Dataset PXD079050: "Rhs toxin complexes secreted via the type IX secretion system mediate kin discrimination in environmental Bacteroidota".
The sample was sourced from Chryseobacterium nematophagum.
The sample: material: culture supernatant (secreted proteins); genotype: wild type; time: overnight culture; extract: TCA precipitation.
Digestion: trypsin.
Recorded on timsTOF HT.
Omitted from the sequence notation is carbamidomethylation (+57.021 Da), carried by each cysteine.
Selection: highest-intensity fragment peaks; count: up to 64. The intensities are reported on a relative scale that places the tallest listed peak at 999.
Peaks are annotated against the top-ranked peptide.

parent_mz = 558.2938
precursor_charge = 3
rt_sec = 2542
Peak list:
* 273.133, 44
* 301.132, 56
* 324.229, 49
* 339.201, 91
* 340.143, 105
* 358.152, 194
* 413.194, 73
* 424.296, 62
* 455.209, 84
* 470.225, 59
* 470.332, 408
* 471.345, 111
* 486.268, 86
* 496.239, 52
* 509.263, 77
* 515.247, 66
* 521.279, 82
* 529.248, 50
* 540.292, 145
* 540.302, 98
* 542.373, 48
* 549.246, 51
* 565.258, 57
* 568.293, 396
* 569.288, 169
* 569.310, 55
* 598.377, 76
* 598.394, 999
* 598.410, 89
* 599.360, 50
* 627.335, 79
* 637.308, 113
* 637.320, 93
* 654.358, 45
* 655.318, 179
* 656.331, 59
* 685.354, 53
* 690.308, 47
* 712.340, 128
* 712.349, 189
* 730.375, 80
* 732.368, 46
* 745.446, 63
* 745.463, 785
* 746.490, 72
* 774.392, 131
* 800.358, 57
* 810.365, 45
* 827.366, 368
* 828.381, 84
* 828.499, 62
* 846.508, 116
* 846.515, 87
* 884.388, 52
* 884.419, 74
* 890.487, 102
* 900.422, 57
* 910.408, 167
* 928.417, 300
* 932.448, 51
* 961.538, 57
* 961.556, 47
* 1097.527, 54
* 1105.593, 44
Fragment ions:
mz,ion
470.332,y4
598.394,y6
745.463,y7
846.508,y8
961.538,y9
1105.593,y11
301.132,b2
358.152,b3
455.209,b4
568.293,b5
655.318,b6
712.340,b7
827.366,b8
928.417,b9
828.499,y8-H2O
340.143,b3-H2O
637.308,b6-H2O
910.408,b9-H2O
529.248,b10-H2O^2+
273.133,a2
540.292,a5
900.422,a9
324.229,int. PII
339.201,int. GAPI
470.225,int. PLSGD
Interpretation: HYGPLSGDTFGAPIIK
P(correct): 99%
Mods: none
Calculated mass: 1671.8621 Da
Precursor mass error: -1.5 ppm
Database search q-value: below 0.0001
Order not fixed by the main ion series: H1-Y2, G11-A12, P13-K16